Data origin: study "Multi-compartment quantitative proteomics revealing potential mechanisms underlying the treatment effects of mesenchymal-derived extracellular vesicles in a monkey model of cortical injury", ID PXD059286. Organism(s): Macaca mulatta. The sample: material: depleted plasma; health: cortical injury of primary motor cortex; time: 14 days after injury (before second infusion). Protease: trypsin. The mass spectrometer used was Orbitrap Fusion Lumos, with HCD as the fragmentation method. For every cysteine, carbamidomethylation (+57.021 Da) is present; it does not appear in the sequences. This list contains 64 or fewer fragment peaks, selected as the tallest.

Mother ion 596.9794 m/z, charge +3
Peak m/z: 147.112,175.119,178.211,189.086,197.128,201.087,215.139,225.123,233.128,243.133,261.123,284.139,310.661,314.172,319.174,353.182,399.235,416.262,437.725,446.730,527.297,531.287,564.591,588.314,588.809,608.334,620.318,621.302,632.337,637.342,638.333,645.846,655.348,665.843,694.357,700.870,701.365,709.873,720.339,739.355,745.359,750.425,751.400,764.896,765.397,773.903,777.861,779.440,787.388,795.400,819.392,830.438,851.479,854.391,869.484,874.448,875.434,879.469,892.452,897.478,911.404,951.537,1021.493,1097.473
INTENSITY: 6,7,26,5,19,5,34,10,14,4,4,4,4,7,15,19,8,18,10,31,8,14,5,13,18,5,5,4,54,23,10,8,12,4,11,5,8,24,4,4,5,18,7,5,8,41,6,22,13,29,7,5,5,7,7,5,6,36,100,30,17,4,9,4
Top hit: ELQQRLEPYTDQLR
Confidence in the match: confident
Mods: none | Chemical formula: C77H125N23O26 | Monoisotopic mass: 1787.9166 Da | Precursor error: -0.1 ppm | Intensity explained: 71% | Bonds covered: 12 of 13 | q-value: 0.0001
Annotated peaks: 175.119 y1+ | 215.139 a2+ | 225.123 b2-H2O+ | 233.128 int PY-CO | 243.133 b2+ | 261.123 int PY | 319.174 b5-H2O++ | 353.182 b3-H2O+ | 399.235 y3-NH3+ | 416.262 y3+ | 437.725 y7-H2O++ | 446.730 y7++ | 527.297 int QRLE | 531.287 y4+ | 632.337 y5+ | 637.342 b5-H2O+ | 645.846 y10++ | 655.348 b5+ | 700.870 y11-H2O++ | 701.365 y11-NH3++ | 709.873 y11++ | 750.425 b6-H2O+ | 764.896 y12-H2O++ | 765.397 y12-H2O++ iso1 | 773.903 y12++ | 795.400 y6+ | 830.438 y13++ | 869.484 a7+ | 874.448 y7-H2O+ | 875.434 y7-NH3+ | 879.469 b7-H2O+ | 892.452 y7+ | 897.478 b7+ | 1021.493 y8+